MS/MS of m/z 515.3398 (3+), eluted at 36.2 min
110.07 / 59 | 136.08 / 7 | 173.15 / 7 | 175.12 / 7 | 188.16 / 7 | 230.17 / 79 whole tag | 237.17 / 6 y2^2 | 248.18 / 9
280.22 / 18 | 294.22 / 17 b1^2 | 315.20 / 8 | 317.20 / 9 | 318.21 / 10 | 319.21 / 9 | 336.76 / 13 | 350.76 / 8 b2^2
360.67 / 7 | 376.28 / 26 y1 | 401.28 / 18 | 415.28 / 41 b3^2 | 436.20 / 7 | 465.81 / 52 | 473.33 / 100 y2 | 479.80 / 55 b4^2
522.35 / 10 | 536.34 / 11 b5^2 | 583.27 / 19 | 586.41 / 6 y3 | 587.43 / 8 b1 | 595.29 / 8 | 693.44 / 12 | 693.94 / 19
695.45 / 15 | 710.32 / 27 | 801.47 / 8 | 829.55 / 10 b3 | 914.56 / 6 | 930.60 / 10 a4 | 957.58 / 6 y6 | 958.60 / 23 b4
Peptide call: [TMT6plex]-K[TMT6plex]LEELPK[TMT6plex] [near certain]
PTMs: a TMT 6/10/11-plex tag on the N-terminus, a TMT 6/10/11-plex tag on K1 and a TMT 6/10/11-plex tag on K7
Elemental formula: C63[13C]12H129N12[15N]3O18
Calculated monoisotopic mass: 1542.9954 Da
Explained intensity: 52%
Bond coverage: 6 of 6
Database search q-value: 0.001
Source protein: Uncharacterized protein (PF3D7_1433200, Q8ILD1)
Taxon: Plasmodium falciparum
Order taken from the database: none

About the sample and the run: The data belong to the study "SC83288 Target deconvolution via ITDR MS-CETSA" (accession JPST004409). The sample comes from Plasmodium falciparum. The proteins underwent trypsin digestion. Acquisition details: instrument Q Exactive, fragmentation HCD.